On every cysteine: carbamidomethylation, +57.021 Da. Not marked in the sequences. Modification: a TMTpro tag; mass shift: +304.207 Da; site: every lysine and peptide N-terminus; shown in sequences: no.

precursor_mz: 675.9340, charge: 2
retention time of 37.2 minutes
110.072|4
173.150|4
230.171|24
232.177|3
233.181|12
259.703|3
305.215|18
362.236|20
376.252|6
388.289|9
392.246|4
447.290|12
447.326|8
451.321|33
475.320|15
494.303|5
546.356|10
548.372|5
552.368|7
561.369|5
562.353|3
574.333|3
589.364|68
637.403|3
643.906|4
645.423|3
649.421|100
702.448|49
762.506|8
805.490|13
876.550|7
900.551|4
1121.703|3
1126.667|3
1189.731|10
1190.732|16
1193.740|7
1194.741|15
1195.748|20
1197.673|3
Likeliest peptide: GINIPTK
Reliability: near certain
Also possible: none
Modified residues: only the fixed ones
Calculated monoisotopic mass: 1349.8528 Da
Error: +0.5 ppm
Bonds covered: 6 of 6
Protein match: Amidophosphoribosyltransferase (PPAT, Q06203)
Species: Homo sapiens
Specificity: one end was not made by the enzyme
Fragment matches: 649.421 (y3), 589.364 (b3), 702.448 (b4), 451.321 (y1), 362.236 (b1), 305.215 (tag ion), 475.320 (b2), 447.326 (a2), 762.506 (y4), 552.368 (y2), 876.550 (y5), 561.369 (a3), 900.551 (b6)

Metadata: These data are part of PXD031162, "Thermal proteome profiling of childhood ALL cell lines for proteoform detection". organism=Homo sapiens. Cells heated 3 min at 8 temperatures (41–63 °C), freeze-thaw lysis, soluble fraction digested with Lys-C/trypsin, TMTpro 16-plex labeled (two cell lines per set), HiRIEF fractionation (pI 3-10), nanoLC C18 on Q Exactive HF, DDA top5 HCD. Experimental condition: material: cells; health: childhood B cell precursor acute lymphoblastic leukemia; extract: soluble protein after heat treatment; fraction: 56. Protease for the digest: trypsin. Run on Q Exactive HF, fragmented with HCD.